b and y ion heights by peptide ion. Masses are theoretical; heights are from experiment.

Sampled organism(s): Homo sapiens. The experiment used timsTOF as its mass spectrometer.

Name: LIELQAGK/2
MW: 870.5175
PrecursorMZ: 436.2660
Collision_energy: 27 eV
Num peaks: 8
227.175 7 b2
275.171 11 y3
356.218 7 b3
403.230 3 y4
516.314 8 y5
597.361 4 b5
645.357 100 y6
758.441 13 y7

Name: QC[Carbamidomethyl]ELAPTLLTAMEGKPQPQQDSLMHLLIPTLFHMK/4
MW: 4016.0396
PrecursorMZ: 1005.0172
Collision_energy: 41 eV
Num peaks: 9
418.139 100 b3
531.223 55 b4
602.260 30 b5
873.465 31 y7
986.549 25 y8
1099.633 35 y9
1187.624 40 y20 2+
1280.182 54 y22 2+
1445.742 26 y25 2+

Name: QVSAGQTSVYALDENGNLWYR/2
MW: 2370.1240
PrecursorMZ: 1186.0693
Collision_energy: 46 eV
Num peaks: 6
338.182 39 y2
524.262 71 y3
808.410 48 y6
1320.643 38 b13
1350.644 35 y11
1513.707 100 y12

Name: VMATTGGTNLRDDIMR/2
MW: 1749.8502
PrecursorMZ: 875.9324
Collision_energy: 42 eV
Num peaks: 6
302.153 43 b3
419.243 100 y3
534.270 64 y4
918.483 30 y7
1217.594 26 b12
1332.621 30 b13

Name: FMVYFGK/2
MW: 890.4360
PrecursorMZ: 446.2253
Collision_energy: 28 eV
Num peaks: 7
204.134 73 y2
279.116 47 b2
351.203 61 y3
514.266 100 y4
613.334 63 y5
744.375 51 y6
745.338 29 b6

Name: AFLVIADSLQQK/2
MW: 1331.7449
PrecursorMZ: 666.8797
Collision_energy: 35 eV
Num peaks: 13
275.171 45 y2
332.197 79 b3
403.230 34 y3
431.265 66 b4
516.314 16 y4
603.346 28 y5
718.373 61 y6
789.410 78 y7
817.445 28 b8
902.494 100 y8
1001.563 31 y9
1058.588 17 b10
1114.647 42 y10

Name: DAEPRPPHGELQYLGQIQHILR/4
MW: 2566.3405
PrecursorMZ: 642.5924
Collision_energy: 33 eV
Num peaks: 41
288.203 38 y2
316.114 45 b3
333.664 100 b6 2+
333.706 46 y5 2+
382.190 43 b7 2+
390.248 47 y6 2+
401.287 46 y3
450.720 38 b8 2+
454.277 15 y7 2+
479.230 46 b9 2+
482.788 48 y8 2+
538.346 37 y4
539.330 66 y9 2+
543.752 45 b10 2+
569.268 23 b5
600.294 47 b11 2+
620.862 33 y10 2+
664.323 74 b12 2+
666.321 29 b6
666.405 81 y5
684.891 65 y11 2+
741.433 36 y12 2+
745.855 90 b13 2+
763.373 25 b7
779.489 39 y6
802.397 18 b14 2+
805.954 23 y13 2+
830.908 29 b15 2+
834.465 57 y14 2+
894.937 46 b16 2+
900.432 17 b8
902.995 24 y15 2+
907.547 12 y7
951.479 58 b17 2+
951.521 33 y16 2+
964.569 31 y8
1077.653 33 y9
1086.496 18 b10
1199.580 18 b11
1240.716 15 y10
1368.775 22 y11

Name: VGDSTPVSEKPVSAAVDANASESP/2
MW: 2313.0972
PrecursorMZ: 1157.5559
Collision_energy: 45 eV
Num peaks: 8
419.177 100 y4
460.204 37 b5
490.214 33 y5
790.321 49 y8
872.400 25 b9
1000.495 39 b10
1097.547 35 b11
1196.616 33 b12

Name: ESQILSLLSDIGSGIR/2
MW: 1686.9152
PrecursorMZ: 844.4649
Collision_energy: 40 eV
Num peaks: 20
345.140 54 b3
345.224 86 y3
432.257 51 y4
458.225 58 b4
489.278 15 y5
571.309 21 b5
602.362 87 y6
658.341 24 b6
717.389 51 y7
771.425 28 b7
804.421 100 y8
884.509 18 b8
917.505 49 y9
971.541 32 b9
1030.589 37 y10
1086.568 32 b10
1117.621 16 y11
1230.705 73 y12
1256.673 16 b12
1343.789 29 y13

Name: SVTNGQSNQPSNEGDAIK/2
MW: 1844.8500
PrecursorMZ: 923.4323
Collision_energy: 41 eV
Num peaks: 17
288.155 95 b3
459.220 46 b5
503.282 100 y5
587.278 91 b6
674.310 24 b7
746.368 34 y7
788.353 80 b8
833.400 33 y8
916.412 35 b9
930.453 54 y9
1058.511 52 y10
1172.554 37 y11
1214.540 47 b12
1259.586 20 y12
1444.666 29 y14
1586.668 18 b16
1659.757 22 y16

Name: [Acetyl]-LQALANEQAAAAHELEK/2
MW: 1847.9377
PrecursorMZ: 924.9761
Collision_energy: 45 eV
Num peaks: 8
355.198 65 b3
468.282 58 b4
539.319 100 b5
797.415 39 y7
1194.611 30 b12
1310.634 44 y12
1381.671 56 y13
1494.755 64 y14

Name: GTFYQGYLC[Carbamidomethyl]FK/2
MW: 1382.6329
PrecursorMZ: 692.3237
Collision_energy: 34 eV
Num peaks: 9
294.181 99 y2
454.212 25 y3
469.208 59 b4
567.296 62 y4
730.359 27 y5
787.381 100 y6
915.439 34 y7
1078.503 25 y8
1225.571 26 y9